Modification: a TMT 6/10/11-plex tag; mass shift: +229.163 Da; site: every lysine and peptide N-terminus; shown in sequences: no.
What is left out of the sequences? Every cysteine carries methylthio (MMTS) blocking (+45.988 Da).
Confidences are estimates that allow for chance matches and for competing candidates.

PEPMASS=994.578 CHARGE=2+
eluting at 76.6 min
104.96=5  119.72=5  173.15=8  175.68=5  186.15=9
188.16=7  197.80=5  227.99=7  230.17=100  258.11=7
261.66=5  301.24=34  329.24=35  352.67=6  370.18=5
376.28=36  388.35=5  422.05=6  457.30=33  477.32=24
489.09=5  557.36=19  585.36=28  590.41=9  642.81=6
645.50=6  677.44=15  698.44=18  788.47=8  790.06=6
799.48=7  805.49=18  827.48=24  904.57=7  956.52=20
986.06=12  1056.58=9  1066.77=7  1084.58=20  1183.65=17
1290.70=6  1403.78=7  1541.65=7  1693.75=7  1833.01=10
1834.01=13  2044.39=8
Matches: {"VQQLEEQVQSLTK": "99%"}
Molecular formula: C81[13C]8H152N20[15N]2O28 | Calculated monoisotopic mass: 1987.1356 Da | Intensity explained: 77% | Bond coverage: 12 of 12 | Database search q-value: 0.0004 | Protein: EMILIN-1 (EMILIN1, G1SRW4) | Precursor neutral mass: 1987.141 Da | Stretches of unproven order: none
Peak labels: tag ion 230.17, internal-EQ 258.11, a1 301.24, b1 329.24, y1 376.28, b2 457.30, y2 477.32, a3 557.36, b3 585.36, y3 590.41, y4 677.44, b4 698.44, y5-NH3 788.47, a5 799.48, y5 805.49, b5 827.48, y6 904.57, b6 956.52, parent-NH3^2 986.06, a7 1056.58, b7 1084.58, b8 1183.65, y9 1290.70, y10 1403.78

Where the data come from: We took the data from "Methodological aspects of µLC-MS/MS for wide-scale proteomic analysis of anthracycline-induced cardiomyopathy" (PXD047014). The biological source of the sample is Oryctolagus cuniculus. Sample details: strain: New Zealand White; material: left ventricular myocardium; tmt channels: daunorubicin-treated and saline control, 3 animals each. Proteolysis was carried out with trypsin. Recorded with HCD fragmentation (instrument: Q Exactive).